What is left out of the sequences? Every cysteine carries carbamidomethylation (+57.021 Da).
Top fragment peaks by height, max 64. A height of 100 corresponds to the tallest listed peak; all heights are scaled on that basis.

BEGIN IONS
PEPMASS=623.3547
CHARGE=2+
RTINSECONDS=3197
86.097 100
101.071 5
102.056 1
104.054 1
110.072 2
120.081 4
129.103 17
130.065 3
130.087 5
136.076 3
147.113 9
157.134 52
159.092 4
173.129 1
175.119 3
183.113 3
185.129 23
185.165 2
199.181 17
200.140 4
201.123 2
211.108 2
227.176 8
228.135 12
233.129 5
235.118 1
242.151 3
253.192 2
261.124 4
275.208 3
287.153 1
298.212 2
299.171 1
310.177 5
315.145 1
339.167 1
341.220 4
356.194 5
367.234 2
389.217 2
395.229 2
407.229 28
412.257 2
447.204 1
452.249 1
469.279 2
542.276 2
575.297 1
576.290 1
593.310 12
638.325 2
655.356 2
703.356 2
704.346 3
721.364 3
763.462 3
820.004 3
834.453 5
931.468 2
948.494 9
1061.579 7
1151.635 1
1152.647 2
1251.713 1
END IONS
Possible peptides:
#1 AILNLQWPYK | 0.99
Elemental formula: C61H92N14O14; Precursor mass error: +2.5 ppm; Explained intensity: 87%; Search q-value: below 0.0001; Precursor neutral mass: 1244.695 Da
Peak labels:
y(1) 147.11
y(2) 310.18
y(3) 407.23
y(4) 593.31
y(5) 721.36
y(6) 834.45
y(7) 948.49
y(8) 1061.58
b(2) 185.13
b(3) 298.21
b(4) 412.26
y(1)-H2O 129.10
y(1)-NH3 130.09
y(3)-H2O 389.22
y(4)-H2O 575.30
y(5)-NH3 704.35
y(7)-NH3 931.47
b(4)-NH3 395.23
a(2) 157.13
internal IL-CO 199.18
internal LN-CO 200.14
internal IL 227.18
internal LN 228.14
internal PY-CO 233.13
internal LQ 242.15
internal PY 261.12
internal QW-CO 287.15
internal QW 315.15
internal ILN 341.22
internal NLQ 356.19
internal WPY 447.20
internal LNLQ 469.28
internal NLQW 542.28
immonium L/I 86.10
immonium Q 101.07
immonium Y 136.08
immonium W 159.09

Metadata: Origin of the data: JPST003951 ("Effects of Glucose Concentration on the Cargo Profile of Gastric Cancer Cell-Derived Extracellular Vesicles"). organism=Mus musculus. The peptides come from proteins digested with trypsin. The instrument used was Q Exactive.